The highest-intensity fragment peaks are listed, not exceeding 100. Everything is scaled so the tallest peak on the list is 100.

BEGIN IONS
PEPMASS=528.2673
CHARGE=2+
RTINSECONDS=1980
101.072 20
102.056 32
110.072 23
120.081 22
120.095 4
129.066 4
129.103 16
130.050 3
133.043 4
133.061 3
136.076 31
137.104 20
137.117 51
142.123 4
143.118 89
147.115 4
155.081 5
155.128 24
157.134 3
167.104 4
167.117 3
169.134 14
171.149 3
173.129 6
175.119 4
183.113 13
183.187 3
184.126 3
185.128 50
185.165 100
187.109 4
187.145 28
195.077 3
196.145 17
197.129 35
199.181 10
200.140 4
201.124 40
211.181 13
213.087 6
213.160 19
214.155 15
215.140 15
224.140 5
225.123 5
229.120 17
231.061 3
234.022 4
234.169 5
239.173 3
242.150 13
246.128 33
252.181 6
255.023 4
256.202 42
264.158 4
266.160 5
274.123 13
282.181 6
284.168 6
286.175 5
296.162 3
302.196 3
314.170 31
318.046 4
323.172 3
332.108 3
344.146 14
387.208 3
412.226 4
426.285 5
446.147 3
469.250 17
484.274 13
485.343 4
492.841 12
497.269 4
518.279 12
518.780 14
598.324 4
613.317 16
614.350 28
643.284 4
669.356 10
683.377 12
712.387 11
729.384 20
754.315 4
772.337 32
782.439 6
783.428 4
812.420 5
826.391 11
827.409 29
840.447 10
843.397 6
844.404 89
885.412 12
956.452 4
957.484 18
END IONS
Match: VEDVEALDR(+10.01) (strong)
Modified residues: a heavy SILAC label on R9
Calculated mass: 1054.5170 Da
Precursor mass error: +2.9 ppm
Bonds covered: 7 of 8
Protein: Glycogen phosphorylase, brain form (PYGB, P11216)
Location: 716-724
Residues the ladder does not order: L7-D8
Labelled peaks:
185.128: y1
201.124: a2
102.056: imm(E)
827.409: y7
229.120: b2
613.317: y5
344.146: b3
484.274: y4
712.387: y6
956.452: y8
643.284: b6
167.117: y1-H2O

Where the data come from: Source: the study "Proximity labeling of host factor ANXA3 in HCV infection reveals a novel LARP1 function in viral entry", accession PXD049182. The sample: organism: Homo sapiens; hepatitis C virus; strain: Huh7.5; material: cell lysate streptavidin pull-down; extract: biotinylated proteins, streptavidin enrichment, in-gel trypsin digest. Protein digestion was performed with trypsin. Instrument and fragmentation method: Q Exactive, HCD.